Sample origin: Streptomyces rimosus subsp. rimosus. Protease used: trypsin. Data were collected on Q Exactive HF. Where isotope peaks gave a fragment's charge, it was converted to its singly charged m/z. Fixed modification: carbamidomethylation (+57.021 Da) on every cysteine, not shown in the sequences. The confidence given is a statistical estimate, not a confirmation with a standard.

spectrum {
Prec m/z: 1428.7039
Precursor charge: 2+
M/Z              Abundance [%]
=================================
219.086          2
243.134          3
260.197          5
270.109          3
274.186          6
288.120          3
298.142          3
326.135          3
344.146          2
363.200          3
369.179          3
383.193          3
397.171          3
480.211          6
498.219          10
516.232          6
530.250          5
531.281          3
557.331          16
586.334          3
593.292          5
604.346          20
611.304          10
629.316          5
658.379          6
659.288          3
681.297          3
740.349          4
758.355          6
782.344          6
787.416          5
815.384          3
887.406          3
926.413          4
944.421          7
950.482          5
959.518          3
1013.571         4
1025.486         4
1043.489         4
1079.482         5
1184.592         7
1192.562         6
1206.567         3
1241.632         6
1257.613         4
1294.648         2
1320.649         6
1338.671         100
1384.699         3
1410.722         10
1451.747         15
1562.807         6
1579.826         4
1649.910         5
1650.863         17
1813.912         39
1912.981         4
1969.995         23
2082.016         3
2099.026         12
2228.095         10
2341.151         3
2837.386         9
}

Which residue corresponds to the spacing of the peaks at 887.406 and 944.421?
Spacing 57.015 -> glycine (G), residue mass 57.021.

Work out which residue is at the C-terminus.
It is lysine (K).

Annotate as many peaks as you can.
260.197 y(2); 557.331 y(5); 658.379 y(6); 787.416 y(7); 950.482 y(8); 1184.592 y(10); 1241.632 y(11); 1338.671 y(12); 1451.747 y(13); 1579.826 y(14); 1650.863 y(15); 1813.912 y(16); 1912.981 y(17); 1969.995 y(18); 2099.026 y(19); 2228.095 y(20); 2341.151 y(21); 344.146 b(3); 516.232 b(5); 629.316 b(6); 758.355 b(7); 887.406 b(8); 944.421 b(9); 1043.489 b(10); 1206.567 b(11); 1320.649 y(12)-H2O; 1562.807 y(14)-NH3; 2082.016 y(19)-NH3; 326.135 b(3)-H2O; 397.171 b(4)-H2O; 498.219 b(5)-H2O; 611.304 b(6)-H2O; 740.349 b(7)-H2O; 926.413 b(9)-H2O; 1025.486 b(10)-H2O; 243.134 LE internal; 270.109 DAT-H2O internal; 288.120 DAT internal; 298.142 PAE internal; 681.297 PGPHYE internal

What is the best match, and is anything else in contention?
EVDATLEEGVYAQLPGPHYETPAEIK
Est. probability: 99%

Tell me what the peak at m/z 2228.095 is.
m/z 2228.095: y(20), the last 20 residues (EEGVYAQLPGPHYETPAEIK), charge 1+.